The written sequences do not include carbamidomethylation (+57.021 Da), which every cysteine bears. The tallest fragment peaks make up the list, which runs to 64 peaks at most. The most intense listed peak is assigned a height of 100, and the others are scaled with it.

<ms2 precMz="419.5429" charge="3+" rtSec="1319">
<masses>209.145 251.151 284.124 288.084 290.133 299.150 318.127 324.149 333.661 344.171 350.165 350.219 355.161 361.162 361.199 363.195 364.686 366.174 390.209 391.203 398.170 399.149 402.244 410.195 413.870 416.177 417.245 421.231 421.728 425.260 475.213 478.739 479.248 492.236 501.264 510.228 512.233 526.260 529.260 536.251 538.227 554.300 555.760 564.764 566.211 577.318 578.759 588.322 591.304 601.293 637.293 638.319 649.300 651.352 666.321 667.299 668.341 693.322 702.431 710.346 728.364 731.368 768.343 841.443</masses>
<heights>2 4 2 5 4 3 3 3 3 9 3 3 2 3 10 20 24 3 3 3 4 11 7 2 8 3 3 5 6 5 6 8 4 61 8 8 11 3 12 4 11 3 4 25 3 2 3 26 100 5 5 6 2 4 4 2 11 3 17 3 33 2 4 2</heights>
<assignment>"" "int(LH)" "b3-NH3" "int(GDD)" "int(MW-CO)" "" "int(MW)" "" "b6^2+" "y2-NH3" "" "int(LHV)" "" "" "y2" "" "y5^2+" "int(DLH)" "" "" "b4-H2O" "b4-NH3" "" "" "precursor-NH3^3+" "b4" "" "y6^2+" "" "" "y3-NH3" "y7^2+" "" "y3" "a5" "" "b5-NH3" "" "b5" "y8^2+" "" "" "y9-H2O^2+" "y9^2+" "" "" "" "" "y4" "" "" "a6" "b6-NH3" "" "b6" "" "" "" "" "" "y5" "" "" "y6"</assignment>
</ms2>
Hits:
* KGDDLHVMWR | 0.99
Elemental formula: C55H85N17O15S; Theoretical neutral mass: 1255.6132 Da; Share of listed intensity explained: 68%; Bonds covered: 8 of 9; Stretches of unproven order: W9-R10

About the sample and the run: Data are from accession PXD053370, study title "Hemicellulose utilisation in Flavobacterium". Species: Flavobacterium sp. F52. Whole-cell proteomics of Flavobacterium strains grown on xyloglucan versus glucose as sole carbon source to identify the machinery for xyloglucan utilisation. Triplicate cultures were compared by label-free quantification, revealing an induced polysaccharide utilisation locus (XyGUL). Recorded for this sample: strain: DSM2064 (UW101); material: whole cells; medium: minimal A medium with xyloglucan. Digestion of the proteins employed trypsin. Instrument | Orbitrap Fusion.